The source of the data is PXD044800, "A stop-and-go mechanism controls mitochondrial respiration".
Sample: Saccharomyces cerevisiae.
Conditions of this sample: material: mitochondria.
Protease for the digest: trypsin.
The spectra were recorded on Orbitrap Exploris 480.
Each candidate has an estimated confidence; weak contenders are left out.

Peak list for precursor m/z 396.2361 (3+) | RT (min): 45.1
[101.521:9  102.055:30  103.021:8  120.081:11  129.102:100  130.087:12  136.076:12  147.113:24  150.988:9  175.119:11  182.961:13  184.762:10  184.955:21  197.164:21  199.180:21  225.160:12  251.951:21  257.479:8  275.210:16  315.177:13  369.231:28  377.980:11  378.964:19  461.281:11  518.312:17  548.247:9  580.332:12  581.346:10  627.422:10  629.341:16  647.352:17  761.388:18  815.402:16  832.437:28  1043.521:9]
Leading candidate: KIIANEGWKK (prob. 99%)
Elemental formula: C55H91N15O14 | Precursor mass error: -0.4 ppm | Source protein: Mitochondrial phosphate carrier protein 2 (PIC2, P40035) | Protein positions: 62-71 | Neutral mass: 1185.686 Da | Residues the ladder does not order: K1-I3
Assignments: 147.113 -> y1, 275.210 -> y2, 461.281 -> y3, 518.312 -> y4, 647.352 -> y5, 761.388 -> y6, 832.437 -> y7, 129.102 -> y1-H2O, 130.087 -> y1-NH3, 629.341 -> y5-H2O, 315.177 -> y5-H2O 2+, 815.402 -> y7-NH3, 225.160 -> b2-NH3, 102.055 -> imm. E